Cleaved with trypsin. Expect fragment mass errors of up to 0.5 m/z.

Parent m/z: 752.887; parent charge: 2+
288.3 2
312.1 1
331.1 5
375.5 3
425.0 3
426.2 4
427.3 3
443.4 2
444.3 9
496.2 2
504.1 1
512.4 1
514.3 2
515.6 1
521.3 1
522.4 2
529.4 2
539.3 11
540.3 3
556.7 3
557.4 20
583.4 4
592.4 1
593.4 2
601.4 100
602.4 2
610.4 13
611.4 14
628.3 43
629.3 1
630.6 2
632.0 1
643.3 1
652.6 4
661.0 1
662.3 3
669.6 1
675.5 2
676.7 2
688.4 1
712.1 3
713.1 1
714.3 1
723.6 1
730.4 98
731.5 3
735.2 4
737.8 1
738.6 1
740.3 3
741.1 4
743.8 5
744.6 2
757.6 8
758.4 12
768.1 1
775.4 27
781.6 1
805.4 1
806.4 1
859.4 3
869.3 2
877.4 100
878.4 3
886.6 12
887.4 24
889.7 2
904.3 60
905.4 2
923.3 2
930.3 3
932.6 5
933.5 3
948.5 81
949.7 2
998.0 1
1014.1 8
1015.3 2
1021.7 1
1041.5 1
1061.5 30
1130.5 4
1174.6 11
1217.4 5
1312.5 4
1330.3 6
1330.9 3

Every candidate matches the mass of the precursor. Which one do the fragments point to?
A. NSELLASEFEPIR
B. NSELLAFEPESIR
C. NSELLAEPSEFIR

Best fit: B
b and y ions with a match: 14 for A, 19 for B and 13 for C.

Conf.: 99%
Assigned peaks: 288.3 y2, 331.1 b3, 375.5 y3, 426.2 b4-H2O, 444.3 b4, 529.4 a5, 539.3 b5-H2O, 557.4 b5, 583.4 y5-H2O, 601.4 y5, 602.4 y5 13C, 610.4 b6-H2O, 611.4 b6-NH3, 628.3 b6, 629.3 b6 13C, 652.6 y11++, 730.4 y6, 731.5 y6 13C, 757.6 b7-H2O, 758.4 b7-NH3, 775.4 b7, 859.4 y7-H2O, 877.4 y7, 878.4 y7 13C, 886.6 b8-H2O, 887.4 b8-NH3, 904.3 b8, 905.4 b8 13C, 948.5 y8, 949.7 y8 13C, 1061.5 y9, 1130.5 b10, 1174.6 y10, 1217.4 b11